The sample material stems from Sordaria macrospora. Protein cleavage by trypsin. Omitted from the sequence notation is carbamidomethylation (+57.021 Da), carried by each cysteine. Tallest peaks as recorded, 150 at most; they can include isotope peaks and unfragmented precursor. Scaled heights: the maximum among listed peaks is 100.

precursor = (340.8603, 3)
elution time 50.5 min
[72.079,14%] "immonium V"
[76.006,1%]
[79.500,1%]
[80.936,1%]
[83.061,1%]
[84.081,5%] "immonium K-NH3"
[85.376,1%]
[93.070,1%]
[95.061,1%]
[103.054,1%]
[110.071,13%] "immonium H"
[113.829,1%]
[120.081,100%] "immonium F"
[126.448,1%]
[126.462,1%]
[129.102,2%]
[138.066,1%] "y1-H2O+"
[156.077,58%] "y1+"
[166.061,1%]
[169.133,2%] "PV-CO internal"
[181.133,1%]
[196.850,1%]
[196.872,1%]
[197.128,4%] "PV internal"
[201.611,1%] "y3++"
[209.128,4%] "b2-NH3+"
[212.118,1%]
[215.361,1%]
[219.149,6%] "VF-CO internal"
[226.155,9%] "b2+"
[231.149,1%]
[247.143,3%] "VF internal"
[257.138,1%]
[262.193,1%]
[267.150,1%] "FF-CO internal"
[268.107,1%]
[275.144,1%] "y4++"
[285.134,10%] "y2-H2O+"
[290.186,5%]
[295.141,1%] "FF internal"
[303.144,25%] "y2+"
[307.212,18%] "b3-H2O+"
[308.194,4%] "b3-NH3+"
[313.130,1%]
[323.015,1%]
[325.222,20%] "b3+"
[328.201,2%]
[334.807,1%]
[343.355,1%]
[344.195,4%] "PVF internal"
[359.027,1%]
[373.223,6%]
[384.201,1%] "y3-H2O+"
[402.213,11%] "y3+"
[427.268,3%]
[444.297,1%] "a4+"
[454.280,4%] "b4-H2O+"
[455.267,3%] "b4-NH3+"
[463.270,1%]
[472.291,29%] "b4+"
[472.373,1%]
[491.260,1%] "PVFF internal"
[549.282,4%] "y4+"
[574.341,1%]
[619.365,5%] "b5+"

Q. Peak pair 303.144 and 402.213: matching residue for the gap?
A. The observed gap, 99.069, agrees with the residue mass of valine (V), 99.068.

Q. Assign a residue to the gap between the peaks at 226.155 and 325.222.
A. A gap of 99.067 fits valine (V), residue mass 99.068.

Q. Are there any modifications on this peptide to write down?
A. Negative.

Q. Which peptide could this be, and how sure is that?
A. KPVFFVFH, probability 0.99

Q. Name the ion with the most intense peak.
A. The peak at m/z 120.081 is the ion immonium F, which here means the immonium ion of phenylalanine.

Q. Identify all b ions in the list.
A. b2, b3, b4 and b5.

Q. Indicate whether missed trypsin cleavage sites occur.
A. The peptide contains none.

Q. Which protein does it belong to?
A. Fructose-bisphosphate aldolase (SMACR_08213, A0A8S8ZDL3), residues 261 to 268.